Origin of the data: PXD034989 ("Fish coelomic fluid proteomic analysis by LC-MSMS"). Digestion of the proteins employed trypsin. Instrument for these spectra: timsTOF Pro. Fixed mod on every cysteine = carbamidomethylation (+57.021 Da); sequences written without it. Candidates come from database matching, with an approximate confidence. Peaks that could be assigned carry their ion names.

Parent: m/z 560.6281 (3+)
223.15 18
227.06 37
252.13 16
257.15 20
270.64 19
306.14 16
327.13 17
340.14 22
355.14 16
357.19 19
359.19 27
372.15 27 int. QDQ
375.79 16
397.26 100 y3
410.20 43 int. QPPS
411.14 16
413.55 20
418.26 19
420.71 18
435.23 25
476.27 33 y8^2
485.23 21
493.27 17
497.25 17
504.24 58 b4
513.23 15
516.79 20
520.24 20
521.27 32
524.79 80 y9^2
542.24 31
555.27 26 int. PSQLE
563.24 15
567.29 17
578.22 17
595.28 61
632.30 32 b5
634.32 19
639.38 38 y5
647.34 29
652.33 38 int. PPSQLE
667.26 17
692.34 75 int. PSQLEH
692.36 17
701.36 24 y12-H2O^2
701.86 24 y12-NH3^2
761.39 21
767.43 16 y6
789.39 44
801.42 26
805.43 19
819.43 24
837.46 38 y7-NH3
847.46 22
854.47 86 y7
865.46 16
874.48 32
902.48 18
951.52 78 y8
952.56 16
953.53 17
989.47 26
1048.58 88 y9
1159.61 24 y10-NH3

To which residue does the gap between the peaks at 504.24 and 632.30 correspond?
The interval measures 128.06 and matches glutamine (Q), residue mass 128.06.

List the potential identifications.
FLQDQPPSQLEHLK
Assignment confidence: very high
Next best: none

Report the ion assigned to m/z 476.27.
m/z 476.27 represents y8^2, namely the last 8 residues (PSQLEHLK), charge 2+.

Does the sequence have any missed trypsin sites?
Missed cleavages: none.